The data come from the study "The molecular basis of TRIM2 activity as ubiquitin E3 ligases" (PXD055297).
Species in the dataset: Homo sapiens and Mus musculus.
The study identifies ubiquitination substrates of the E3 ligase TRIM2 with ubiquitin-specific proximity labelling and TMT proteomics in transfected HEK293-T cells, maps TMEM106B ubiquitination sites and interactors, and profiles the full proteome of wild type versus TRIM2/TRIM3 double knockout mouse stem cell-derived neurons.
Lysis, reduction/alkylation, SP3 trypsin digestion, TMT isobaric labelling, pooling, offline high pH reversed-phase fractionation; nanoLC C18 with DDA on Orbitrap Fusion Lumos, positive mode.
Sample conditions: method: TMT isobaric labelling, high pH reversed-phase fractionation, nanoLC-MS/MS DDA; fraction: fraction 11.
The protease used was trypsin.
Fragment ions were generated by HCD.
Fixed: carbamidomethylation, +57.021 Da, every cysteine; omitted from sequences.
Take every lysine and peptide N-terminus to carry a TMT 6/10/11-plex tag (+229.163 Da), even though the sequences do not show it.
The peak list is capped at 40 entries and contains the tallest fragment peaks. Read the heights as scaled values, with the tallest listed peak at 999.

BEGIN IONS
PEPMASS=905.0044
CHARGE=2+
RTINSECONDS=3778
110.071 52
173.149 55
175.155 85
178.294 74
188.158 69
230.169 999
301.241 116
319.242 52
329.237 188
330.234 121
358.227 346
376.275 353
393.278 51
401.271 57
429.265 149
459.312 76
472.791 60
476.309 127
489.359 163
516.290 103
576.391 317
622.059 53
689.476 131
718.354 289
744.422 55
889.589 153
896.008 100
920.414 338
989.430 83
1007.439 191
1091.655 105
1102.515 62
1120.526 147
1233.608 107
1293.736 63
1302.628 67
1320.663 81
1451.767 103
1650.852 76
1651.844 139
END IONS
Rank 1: QASSDSDSILSLK, confident, 99%
PTMs: only the fixed ones
Calculated monoisotopic mass: 1807.9933 Da
Precursor mass error: +0.5 ppm
Explained intensity: 74%
Bonds covered: 10 of 12
Neutral mass: 1807.994 Da
Assigned peaks: 376.275 -> y1; 489.359 -> y2; 576.391 -> y3; 689.476 -> y4; 889.589 -> y6; 1091.655 -> y8; 1451.767 -> y12; 358.227 -> b1; 429.265 -> b2; 516.290 -> b3; 718.354 -> b5; 920.414 -> b7; 1007.439 -> b8; 1120.526 -> b9; 1233.608 -> b10; 989.430 -> b8-H2O; 1102.515 -> b9-H2O; 1302.628 -> b11-H2O; 330.234 -> a1; 401.271 -> a2; 230.169 -> intact tag